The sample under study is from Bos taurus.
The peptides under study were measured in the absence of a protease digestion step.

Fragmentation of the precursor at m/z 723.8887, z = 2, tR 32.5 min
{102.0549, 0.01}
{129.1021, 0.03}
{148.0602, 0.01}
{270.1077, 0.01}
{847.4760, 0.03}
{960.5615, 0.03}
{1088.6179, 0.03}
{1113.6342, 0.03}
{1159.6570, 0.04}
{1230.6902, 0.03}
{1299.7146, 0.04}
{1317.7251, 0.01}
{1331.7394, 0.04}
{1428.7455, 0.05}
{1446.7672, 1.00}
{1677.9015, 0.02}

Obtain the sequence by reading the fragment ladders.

The precursor's neutral mass is 1445.763 Da, given m/z 723.8887 and charge 2+.

y ions read from the C-terminal end; the starting point is water plus a proton (19.018):
y1 148.0602: +129.0424 = E
y? 847.4760: +699.4158 = unidentified residues
y? 960.5615: +113.0855 = L/I
y? 1088.6179: +128.0564 = Q
y? 1159.6570: +71.0391 = A
y? 1230.6902: +71.0332 = A
y? 1331.7394: +101.0492 = T
Whole peptide (MH+) minus the last y ion: 115.03 = D

Series: b; read from: N-terminus; start: a proton (1.007):
b? 1113.6342: +1112.6269 = unidentified residues
b? 1299.7146: +186.0804 = W
Interval from the last b ion to the full peptide (MH+ less H2O): 129.04 = E

Across the two ladders, b 1113.6342 to the complement of y 847.4760: 513.33 = unidentified residues

Putting the steps together: DTAAQL<513.33>WE. This is not a full sequence. Any L could be I.

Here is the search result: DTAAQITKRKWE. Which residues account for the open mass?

513.33 = TKRK (calculated 513.339)
The peptide's calculated mass is 1445.763 Da.

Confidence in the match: near certain
Peak identities: 102.05 imm(E); 148.06 y1; 270.11 b3-H2O; 847.48 y6; 960.56 y7; 1088.62 y8; 1113.63 b10; 1159.66 y9; 1230.69 y10; 1299.71 b11; 1331.74 y11; 1446.77 precursor